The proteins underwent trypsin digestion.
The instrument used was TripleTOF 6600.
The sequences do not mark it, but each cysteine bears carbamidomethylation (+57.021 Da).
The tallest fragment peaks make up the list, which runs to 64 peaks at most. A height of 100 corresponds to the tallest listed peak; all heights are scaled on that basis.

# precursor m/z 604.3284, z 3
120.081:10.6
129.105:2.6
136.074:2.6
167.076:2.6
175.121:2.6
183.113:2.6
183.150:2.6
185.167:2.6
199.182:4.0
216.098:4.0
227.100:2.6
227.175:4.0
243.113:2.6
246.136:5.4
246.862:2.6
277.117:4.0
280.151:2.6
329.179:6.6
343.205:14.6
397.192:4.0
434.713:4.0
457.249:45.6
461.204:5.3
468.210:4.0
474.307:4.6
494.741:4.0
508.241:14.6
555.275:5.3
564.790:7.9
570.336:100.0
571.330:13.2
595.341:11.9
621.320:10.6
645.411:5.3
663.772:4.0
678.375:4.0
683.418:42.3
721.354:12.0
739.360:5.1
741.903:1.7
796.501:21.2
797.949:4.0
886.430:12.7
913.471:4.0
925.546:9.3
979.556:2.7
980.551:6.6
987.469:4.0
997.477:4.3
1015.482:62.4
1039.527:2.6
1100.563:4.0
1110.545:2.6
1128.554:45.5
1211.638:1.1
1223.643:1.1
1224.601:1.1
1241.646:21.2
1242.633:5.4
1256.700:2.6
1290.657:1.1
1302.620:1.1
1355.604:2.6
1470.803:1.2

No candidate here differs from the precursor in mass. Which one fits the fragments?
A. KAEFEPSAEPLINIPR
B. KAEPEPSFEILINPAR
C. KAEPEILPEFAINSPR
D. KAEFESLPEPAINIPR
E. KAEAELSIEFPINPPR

KAEPEPSFEILINPAR, listed as B.

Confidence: 0.99
Assignments:
120.081: imm F
175.121: y1
183.113: b2-NH3
199.182: internal IL-CO
227.100: internal EP
227.175: internal IL
277.117: internal FE
329.179: b3
343.205: y3
434.713: b8-H2O 2+
457.249: y4
461.204: internal EPSF
508.241: b9 2+
555.275: b5
564.790: b10 2+
570.336: y5
571.330: y10-H2O 2+
621.320: b11 2+
683.418: y6
721.354: b7-H2O
739.360: b7
741.903: y13 2+
796.501: y7
886.430: b8
925.546: y8
997.477: b9-H2O
1015.482: b9
1100.563: a10
1110.545: b10-H2O
1128.554: b10
1223.643: b11-H2O
1224.601: b11-NH3
1241.646: b11
1256.700: y11